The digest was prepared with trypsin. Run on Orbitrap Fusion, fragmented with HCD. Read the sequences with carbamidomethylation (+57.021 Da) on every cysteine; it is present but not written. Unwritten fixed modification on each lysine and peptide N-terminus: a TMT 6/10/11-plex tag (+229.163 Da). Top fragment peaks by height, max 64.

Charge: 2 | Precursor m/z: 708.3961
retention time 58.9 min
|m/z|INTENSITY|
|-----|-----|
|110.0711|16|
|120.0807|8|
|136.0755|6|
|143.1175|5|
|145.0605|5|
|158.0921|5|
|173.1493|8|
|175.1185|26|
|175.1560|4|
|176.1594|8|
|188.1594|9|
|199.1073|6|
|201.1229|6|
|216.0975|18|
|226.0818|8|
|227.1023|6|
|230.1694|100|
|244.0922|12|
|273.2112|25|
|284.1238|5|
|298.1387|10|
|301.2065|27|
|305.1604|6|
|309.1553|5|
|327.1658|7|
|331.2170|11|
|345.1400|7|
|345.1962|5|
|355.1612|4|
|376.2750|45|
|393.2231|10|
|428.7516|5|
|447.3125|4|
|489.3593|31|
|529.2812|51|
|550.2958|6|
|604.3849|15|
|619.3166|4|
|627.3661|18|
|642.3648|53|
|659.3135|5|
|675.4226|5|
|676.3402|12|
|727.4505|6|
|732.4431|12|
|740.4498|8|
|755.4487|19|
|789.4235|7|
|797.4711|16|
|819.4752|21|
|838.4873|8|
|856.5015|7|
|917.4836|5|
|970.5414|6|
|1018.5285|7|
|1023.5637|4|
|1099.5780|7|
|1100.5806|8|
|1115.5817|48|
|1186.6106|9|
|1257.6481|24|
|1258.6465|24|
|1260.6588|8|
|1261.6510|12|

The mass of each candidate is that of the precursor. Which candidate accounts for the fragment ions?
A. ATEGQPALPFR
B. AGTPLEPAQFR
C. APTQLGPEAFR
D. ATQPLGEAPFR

C fits best.

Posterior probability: 99%
Interpreted peaks: 120.0807 -> imm(F), 158.0921 -> y1-NH3, 175.1185 -> y1, 230.1694 -> whole tag, 273.2112 -> a1, 284.1238 -> int GPE, 298.1387 -> int PEA, 301.2065 -> b1, 305.1604 -> y2-NH3, 309.1553 -> int PTQ-H2O, 327.1658 -> int PTQ, 355.1612 -> int GPEA, 393.2231 -> y3, 619.3166 -> y5, 627.3661 -> b4, 659.3135 -> y6-NH3, 676.3402 -> y6, 740.4498 -> b5, 789.4235 -> y7, 797.4711 -> b6, 917.4836 -> y8, 1018.5285 -> y9, 1023.5637 -> b8, 1115.5817 -> y10